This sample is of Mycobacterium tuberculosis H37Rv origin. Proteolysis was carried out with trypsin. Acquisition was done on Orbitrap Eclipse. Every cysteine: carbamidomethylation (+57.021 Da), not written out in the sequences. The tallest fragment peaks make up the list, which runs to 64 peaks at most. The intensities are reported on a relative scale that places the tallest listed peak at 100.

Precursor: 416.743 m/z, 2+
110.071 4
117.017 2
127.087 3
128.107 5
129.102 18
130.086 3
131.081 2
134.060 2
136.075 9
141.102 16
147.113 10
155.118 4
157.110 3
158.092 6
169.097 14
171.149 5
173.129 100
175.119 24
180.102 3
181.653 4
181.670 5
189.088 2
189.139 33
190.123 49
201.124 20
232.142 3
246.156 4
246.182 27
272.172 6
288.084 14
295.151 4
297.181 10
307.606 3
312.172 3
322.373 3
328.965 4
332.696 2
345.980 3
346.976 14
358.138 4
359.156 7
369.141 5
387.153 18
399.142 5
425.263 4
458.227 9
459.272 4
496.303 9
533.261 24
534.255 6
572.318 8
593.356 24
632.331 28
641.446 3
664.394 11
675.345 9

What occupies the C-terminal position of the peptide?
The residue is arginine (R).

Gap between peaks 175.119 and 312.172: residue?
The gap is 137.053, which matches histidine (H), residue mass 137.059.

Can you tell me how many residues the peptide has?
A total of 8 residues.

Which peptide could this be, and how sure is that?
APAPALHR
P(correct): 99%
Next best: none

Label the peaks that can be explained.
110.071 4 Imm-H
117.017 2 ?
127.087 3 ?
128.107 5 ?
129.102 18 ?
130.086 3 ?
131.081 2 ?
134.060 2 ?
136.075 9 ?
141.102 16 a2
147.113 10 ?
155.118 4 ?
157.110 3 y1-H2O
158.092 6 y1-NH3
169.097 14 b2
171.149 5 ?
173.129 100 ?
175.119 24 y1
180.102 3 ?
181.653 4 ?
181.670 5 ?
189.088 2 ?
189.139 33 ?
190.123 49 ?
201.124 20 ?
232.142 3 ?
246.156 4 ?
246.182 27 ?
272.172 6 ?
288.084 14 ?
295.151 4 y2-NH3
297.181 10 y5++
307.606 3 ?
312.172 3 y2
322.373 3 ?
328.965 4 ?
332.696 2 y6++
345.980 3 ?
346.976 14 ?
358.138 4 ?
359.156 7 ?
369.141 5 ?
387.153 18 ?
399.142 5 ?
425.263 4 y3
458.227 9 ?
459.272 4 ?
496.303 9 y4
533.261 24 ?
534.255 6 ?
572.318 8 ?
593.356 24 y5
632.331 28 ?
641.446 3 ?
664.394 11 y6
675.345 9 ?

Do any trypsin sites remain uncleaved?
It has none.